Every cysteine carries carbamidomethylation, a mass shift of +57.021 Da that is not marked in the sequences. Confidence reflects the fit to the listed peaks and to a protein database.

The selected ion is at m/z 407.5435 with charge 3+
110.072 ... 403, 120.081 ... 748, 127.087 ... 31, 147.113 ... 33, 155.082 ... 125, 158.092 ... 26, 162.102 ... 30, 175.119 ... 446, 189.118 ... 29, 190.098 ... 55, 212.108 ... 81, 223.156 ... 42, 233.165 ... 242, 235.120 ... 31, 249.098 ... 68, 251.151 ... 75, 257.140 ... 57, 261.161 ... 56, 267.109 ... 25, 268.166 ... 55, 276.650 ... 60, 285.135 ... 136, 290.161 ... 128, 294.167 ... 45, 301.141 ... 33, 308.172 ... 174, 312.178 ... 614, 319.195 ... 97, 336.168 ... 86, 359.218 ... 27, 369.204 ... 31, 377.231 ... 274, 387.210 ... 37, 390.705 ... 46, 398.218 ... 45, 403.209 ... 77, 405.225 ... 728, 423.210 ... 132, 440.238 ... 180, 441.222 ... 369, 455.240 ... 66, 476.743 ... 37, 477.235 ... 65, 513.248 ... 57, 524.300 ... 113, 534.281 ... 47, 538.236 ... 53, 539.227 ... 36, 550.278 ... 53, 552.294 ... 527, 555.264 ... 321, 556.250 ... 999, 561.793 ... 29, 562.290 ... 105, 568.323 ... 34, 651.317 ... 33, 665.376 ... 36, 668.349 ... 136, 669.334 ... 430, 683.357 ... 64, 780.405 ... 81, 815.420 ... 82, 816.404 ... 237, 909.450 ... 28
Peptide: PGLHFIDQ[Deamidated]HR
Match confidence: near certain
Modified residues: deamidation on Q8
Theoretical neutral mass: 1219.6098 Da
Precursor mass error: -0.9 ppm
Intensity explained: 82%
Bond coverage: 9 of 9
Protein: Apoptosis-associated speck-like protein containing a CARD (PYCARD, Q9ULZ3)
Position in protein: 110-119
Species: Homo sapiens
Precursor neutral mass: 1219.609 Da
Order not shown by the fragments: none
Annotated peaks:
  110.072 immonium H
  120.081 immonium F
  127.087 a2
  155.082 b2
  158.092 y1-NH3
  175.119 y1
  223.156 int(LH-CO)
  233.165 int(FI-CO)
  251.151 int(LH)
  257.140 int(HF-CO)
  261.161 int(FI)
  267.109 int(Q[Deamidated]H)
  268.166 b3
  276.650 b5^2+
  285.135 int(HF)
  294.167 y2-H2O
  308.172 int(GLH)
  312.178 y2
  377.231 a4
  387.210 b4-H2O
  390.705 b7^2+
  398.218 int(LHF)
  405.225 b4
  423.210 y3-H2O
  441.222 y3
  455.240 int(GLHF)
  477.235 y7^2+
  513.248 int(HFID)
  524.300 a5
  534.281 b5-H2O
  538.236 y4-H2O
  539.227 y4-NH3
  552.294 b5
  556.250 y4
  562.290 y9^2+
  651.317 y5-H2O
  665.376 b6
  669.334 y5
  780.405 b7
  816.404 y6
  909.450 b8

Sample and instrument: Taxon: Homo sapiens. The enzyme used for digestion was trypsin. How were the ions fragmented? By HCD.